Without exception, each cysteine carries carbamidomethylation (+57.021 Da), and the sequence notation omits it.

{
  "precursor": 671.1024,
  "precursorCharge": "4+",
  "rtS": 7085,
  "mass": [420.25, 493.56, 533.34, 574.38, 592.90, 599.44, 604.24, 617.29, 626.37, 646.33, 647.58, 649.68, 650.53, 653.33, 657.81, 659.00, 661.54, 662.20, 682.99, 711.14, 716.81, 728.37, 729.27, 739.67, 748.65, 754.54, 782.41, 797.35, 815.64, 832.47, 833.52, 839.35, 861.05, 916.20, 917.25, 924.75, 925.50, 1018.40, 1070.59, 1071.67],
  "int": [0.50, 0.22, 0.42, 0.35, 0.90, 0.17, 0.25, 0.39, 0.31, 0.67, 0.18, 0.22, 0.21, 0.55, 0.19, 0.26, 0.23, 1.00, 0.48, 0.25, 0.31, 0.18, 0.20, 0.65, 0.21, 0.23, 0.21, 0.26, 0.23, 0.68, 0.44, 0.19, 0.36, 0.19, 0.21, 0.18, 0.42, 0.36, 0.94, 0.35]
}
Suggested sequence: MVSHHN[Deamidated]LTTGATLINEQWLLTTAK via the M+1 peak
Est. probability: 80%
Competing matches: MVSHHN[Deamidated]LTTGATLIN[Deamidated]EQWLLTTAK (5%); none of these (15%)
Peak labels (top candidate): 420.25 (y(4)), 493.56 (b(14)^3), 533.34 (y(5)), 574.38 (b(16)^3 or b(5)-H2O), 617.29 (b(17)^3 or b(12)-H2O^2), 626.37 (b(12)^2), 646.33 (y(6)), 659.00 (y(11)^2), 682.99 (b(13)^2), 716.81 (b(19)^3), 739.67 (b(14)^2), 754.54 (b(20)^3), 832.47 (y(7)), 833.52 (y(7) isotope), 861.05 (b(16)^2), 916.20 (b(17)-H2O^2), 924.75 (b(17)^2), 1018.40 (b(18)^2)

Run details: Derived from Homo sapiens. Sample details: method: Orbitrap Fusion Lumos, trypsin digest, CID. The sample was digested using trypsin. The spectra were recorded with CID fragmentation. Low-resolution MS/MS; allow 0.5 m/z on fragment masses.